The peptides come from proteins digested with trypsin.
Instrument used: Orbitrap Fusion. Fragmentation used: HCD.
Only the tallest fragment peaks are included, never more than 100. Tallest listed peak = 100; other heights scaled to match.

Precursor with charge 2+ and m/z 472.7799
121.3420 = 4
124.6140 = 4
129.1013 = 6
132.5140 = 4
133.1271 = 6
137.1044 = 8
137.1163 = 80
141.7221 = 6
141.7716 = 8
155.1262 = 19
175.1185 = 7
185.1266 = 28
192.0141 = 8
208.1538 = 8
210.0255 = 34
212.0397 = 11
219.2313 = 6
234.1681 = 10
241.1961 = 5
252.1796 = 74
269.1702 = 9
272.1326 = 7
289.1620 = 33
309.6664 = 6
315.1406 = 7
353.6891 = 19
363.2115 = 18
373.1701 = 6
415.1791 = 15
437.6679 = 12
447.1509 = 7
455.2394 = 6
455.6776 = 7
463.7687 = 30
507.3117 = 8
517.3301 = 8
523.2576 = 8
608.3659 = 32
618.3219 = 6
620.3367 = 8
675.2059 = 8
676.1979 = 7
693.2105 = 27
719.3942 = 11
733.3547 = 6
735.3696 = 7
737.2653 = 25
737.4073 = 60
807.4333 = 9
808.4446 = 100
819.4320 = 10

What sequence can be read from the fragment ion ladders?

Since the precursor at m/z 472.7799 has charge 2+, its neutral mass is 943.545 Da.

y series read C-terminus first; origin at water plus a proton (19.018):
y1 185.1266: +166.1088 = R(+10.01)
y 507.3117: +322.1851 = an unresolved gap
y 608.3659: +101.0542 = T
y 737.4073: +129.0414 = E
y 808.4446: +71.0373 = A
What is left from the last y ion to MH+: 136.11 = K(+8.01)

Result: K[Label:13C(6)15N(2)]AET[gap 322.1851]R[Label:13C(6)15N(4)], incomplete where a mass is shown.

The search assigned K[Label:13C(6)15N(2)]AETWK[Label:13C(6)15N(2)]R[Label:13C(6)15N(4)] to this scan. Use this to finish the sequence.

WK[Label:13C(6)15N(2)] accounts for the 322.1851 gap (calc. 322.188).
Calculated mass 943.545 Da; observed 943.545 Da.

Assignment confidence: confident, 99%
Peaks accounted for: 808.4446 (y6); 737.4073 (y5); 608.3659 (y4); 185.1266 (y1); 719.3942 (y5-18); 507.3117 (y3); 208.1538 (b2)